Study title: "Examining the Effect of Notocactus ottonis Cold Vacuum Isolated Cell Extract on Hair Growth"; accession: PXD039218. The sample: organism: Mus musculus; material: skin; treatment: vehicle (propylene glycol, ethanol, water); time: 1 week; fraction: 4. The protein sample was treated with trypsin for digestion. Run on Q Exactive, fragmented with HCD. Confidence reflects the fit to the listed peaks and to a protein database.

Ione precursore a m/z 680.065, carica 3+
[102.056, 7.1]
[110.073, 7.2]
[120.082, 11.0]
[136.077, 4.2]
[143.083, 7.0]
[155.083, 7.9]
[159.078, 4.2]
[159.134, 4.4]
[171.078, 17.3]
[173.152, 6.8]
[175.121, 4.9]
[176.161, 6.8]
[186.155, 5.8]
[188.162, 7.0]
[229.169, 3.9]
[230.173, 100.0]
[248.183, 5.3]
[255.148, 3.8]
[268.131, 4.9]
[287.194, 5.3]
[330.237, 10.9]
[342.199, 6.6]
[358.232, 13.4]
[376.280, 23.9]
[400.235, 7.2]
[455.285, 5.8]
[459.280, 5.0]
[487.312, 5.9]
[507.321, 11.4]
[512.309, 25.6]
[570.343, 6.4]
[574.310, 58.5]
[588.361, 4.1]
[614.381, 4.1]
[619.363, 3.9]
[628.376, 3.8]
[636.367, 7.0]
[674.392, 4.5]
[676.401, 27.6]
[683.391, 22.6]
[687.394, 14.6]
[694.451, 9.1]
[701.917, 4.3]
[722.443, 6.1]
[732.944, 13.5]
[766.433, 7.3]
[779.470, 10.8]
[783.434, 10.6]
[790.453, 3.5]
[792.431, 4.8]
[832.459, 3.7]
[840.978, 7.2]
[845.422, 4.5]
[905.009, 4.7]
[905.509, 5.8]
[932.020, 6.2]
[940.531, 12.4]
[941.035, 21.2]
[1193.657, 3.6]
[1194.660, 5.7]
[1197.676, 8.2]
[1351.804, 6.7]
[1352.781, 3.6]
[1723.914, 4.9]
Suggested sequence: (tmt)-QTDIPNK(tmt)FEMK(tmt), probability 0.99
Modifications: a TMT 6/10/11-plex tag on the N-terminus, a TMT 6/10/11-plex tag on K7 and a TMT 6/10/11-plex tag on K11
Molecular formula: C83[13C]12H155N18[15N]3O25S
Intensity explained: 53%
Protein match: E3 ubiquitin-protein ligase NEDD4 (Nedd4, P46935)
Precursor neutral mass: 2037.173 Da
Residues whose order the peaks leave open: P5-K7
Interpreted peaks: 376.280 is y(1), 507.321 is y(2), 636.367 is y(3), 783.434 is y(4), 1351.804 is y(7), 676.401 is y(7)^2, 732.944 is y(8)^2, 790.453 is y(9)^2, 840.978 is y(10)^2, 358.232 is b(1), 459.280 is b(2), 574.310 is b(3), 687.394 is b(4), 628.376 is b(7)^2, 701.917 is b(8)^2, 766.433 is b(9)^2, 330.237 is a(1), 674.392 is precursor-NH3^3, 102.056 is imm E, 120.082 is imm F, 230.173 is tag ion